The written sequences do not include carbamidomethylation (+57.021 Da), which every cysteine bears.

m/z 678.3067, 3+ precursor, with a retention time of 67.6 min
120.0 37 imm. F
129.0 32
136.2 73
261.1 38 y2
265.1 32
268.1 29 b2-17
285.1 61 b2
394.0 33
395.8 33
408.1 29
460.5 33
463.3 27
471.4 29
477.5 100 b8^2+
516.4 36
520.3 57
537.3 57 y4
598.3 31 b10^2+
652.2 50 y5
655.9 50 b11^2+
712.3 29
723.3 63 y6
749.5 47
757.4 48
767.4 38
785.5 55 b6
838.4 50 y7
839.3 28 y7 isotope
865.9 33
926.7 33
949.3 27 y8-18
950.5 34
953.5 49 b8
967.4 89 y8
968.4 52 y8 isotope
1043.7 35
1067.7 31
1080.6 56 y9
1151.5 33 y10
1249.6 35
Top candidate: FHEFHSPALEDADFENK 0.99
Mods: none; Chemical formula: C92H125N23O30; Mass error: +1.0 ppm; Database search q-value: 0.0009; Source protein: EH domain-containing protein 4 (EHD4, Q9H223); Location: 45-61

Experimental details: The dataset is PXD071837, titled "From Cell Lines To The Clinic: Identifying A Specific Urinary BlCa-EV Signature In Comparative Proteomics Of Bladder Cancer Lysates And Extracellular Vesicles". Origin (species): Homo sapiens. Proteins were cut into peptides with trypsin. Instrument and fragmentation method: Orbitrap Eclipse, HCD. Fragment tolerance: 0.5 m/z.